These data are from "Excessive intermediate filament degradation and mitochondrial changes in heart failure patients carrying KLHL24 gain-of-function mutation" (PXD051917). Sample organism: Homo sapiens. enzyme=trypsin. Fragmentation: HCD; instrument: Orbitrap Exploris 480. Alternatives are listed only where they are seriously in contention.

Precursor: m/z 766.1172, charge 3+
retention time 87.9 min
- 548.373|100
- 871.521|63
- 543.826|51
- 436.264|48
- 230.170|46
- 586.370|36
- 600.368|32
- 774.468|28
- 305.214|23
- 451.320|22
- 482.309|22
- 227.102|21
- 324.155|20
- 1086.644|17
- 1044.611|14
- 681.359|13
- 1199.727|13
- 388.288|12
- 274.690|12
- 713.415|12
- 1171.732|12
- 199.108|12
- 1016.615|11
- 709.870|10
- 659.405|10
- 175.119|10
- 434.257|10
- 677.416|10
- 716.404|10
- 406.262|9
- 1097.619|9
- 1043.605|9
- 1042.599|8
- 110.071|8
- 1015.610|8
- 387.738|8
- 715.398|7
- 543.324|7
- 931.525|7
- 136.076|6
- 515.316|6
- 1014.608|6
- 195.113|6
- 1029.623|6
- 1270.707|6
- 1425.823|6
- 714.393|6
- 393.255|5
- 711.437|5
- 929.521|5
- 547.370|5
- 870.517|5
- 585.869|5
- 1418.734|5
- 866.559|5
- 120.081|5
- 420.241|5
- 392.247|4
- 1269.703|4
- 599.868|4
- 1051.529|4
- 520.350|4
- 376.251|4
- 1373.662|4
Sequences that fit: {"[TMTpro]-EK[TMTpro]YGIPEPPEPK[TMTpro]": "99%"}
Modified residues: a TMTpro tag on the N-terminus, a TMTpro tag on K2 and a TMTpro tag on K12 | Precursor error: +0.1 ppm | Share of listed intensity explained: 64% | Backbone bonds with an ion: 10 of 11 | Precursor neutral mass: 2295.330 Da | Residues the ladder does not order: P6-E7
Matched peaks:
| m/z | ion |
|---|---|
| 136.08 | Y immonium |
| 195.11 | internal PP |
| 199.11 | internal PE-CO |
| 227.10 | internal PE |
| 274.69 | y2++ |
| 305.21 | whole tag |
| 324.16 | internal PEP |
| 387.74 | y4++ |
| 406.26 | a1 |
| 434.26 | b1 |
| 436.26 | y5++ |
| 451.32 | y1 |
| 515.32 | b3++ |
| 543.83 | b4++ |
| 548.37 | y2 |
| 600.37 | b5++ |
| 659.41 | y3-H2O |
| 677.42 | y3 |
| 713.42 | b7++ |
| 774.47 | y4 |
| 866.56 | b2 |
| 871.52 | y5 |
| 1029.62 | b3 |
| 1086.64 | b4 |
| 1097.62 | y7 |
| 1171.73 | a5 |
| 1199.73 | b5 |
| 1425.82 | b7 |